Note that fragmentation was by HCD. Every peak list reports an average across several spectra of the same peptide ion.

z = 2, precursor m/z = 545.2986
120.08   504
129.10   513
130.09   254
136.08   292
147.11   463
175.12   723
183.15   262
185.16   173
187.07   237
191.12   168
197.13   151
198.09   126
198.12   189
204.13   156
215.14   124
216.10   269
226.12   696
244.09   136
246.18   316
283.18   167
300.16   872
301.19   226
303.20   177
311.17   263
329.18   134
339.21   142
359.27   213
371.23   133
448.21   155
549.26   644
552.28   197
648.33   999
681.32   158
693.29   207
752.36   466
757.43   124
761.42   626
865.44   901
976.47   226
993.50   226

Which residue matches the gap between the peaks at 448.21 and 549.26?
gap=101.05; residue=threonine (T); residue mass=101.05

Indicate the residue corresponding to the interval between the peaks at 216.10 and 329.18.
Between the peaks lies a gap of 113.08, matching leucine or isoleucine (L/I), for which the residue mass is 113.08.

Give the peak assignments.
175.12 y1 +R, 448.21 y4 +SAD, 549.26 y5 +T, 648.33 y6 +V, 761.42 y7 +L, 216.10 b3 +AGS, 329.18 b4 +L, 198.09 b3-18, 311.17 b4-18, 301.19 a4, 371.23 internal GSLL

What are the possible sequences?
1) AGSLLVTSADR | 99%

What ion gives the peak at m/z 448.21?
You are looking at y4 at m/z 448.21, which corresponds to the last 4 residues (SADR), charge 1+.